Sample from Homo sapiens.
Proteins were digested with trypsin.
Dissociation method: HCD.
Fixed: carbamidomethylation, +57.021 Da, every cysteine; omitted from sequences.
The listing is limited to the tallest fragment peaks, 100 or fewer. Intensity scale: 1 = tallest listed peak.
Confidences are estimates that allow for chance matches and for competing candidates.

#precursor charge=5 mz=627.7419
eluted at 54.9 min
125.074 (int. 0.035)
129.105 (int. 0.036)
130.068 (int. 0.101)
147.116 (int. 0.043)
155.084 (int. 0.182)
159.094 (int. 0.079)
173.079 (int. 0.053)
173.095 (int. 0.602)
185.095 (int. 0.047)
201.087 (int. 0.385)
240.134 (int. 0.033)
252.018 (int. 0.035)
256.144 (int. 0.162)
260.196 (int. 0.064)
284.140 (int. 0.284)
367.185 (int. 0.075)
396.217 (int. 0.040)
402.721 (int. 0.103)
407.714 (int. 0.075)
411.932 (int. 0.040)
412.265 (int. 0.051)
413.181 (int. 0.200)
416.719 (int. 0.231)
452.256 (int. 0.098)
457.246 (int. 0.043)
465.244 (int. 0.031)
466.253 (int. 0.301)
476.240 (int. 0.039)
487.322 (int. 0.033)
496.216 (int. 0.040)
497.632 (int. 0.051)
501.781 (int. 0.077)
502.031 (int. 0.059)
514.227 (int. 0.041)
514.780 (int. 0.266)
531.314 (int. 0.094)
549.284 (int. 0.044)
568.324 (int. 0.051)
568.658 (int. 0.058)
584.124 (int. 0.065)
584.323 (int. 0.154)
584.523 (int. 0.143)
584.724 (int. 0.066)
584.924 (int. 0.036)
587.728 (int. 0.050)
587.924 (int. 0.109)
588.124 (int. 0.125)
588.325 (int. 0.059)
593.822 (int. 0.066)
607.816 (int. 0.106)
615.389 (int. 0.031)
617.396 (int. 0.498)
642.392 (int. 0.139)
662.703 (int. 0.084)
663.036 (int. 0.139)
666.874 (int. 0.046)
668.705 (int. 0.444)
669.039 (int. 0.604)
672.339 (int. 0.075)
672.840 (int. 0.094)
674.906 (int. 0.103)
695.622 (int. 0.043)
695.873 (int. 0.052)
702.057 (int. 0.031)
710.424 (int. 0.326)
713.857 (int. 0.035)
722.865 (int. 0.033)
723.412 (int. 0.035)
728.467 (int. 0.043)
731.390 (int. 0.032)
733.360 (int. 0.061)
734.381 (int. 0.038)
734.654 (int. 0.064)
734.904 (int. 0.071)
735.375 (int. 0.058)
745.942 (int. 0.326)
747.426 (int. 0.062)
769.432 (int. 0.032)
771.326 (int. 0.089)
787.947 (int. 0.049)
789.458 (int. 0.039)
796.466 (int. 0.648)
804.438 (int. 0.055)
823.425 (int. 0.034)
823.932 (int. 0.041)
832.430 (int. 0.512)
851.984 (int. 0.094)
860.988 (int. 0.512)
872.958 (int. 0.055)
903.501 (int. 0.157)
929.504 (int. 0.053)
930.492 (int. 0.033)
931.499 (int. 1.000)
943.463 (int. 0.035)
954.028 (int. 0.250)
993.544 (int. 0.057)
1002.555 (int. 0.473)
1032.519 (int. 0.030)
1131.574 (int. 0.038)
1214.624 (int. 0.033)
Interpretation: AEPSSFRASVVPWETAADVRLHLQQVLK
Confidence: 99%
Other possibilities: n/a
Molecular formula: C141H224N40O41 | Monoisotopic mass: 3133.6673 Da | Precursor mass error: +1.9 ppm | Share of listed intensity explained: 47% | From protein: Phosphoethanolamine/phosphocholine phosphatase (PHOSPHO1, Q8TCT1) | Measured neutral mass: 3133.673 Da | Residues the ladder does not order: A1-E2, P3-V10, V19-H22, L23-Q24, Q25-V26, L27-K28
Ion assignments: 260.196 = y2, 487.322 = y4, 728.467 = y6, 617.396 = y10(2+), 411.932 = y10(3+), 674.906 = y11(2+), 710.424 = y12(2+), 745.942 = y13(2+), 497.632 = y13(3+), 796.466 = y14(2+), 531.314 = y14(3+), 860.988 = y15(2+), 954.028 = y16(2+), 1002.555 = y17(2+), 668.705 = y17(3+), 587.728 = y26(5+), 201.087 = b2, 1032.519 = b10, 1131.574 = b11, 787.947 = y14-NH3(2+), 851.984 = y15-H2O(2+), 993.544 = y17-H2O(2+), 256.144 = int(PW-CO), 284.140 = int(PW), 413.181 = int(PWE), 514.227 = int(PWET), 412.265 = y10(3+)+i, 587.924 = y26(5+)+i, 588.124 = y26(5+)+2i, 588.325 = y26(5+)+3i, 669.039 = y17(3+)+i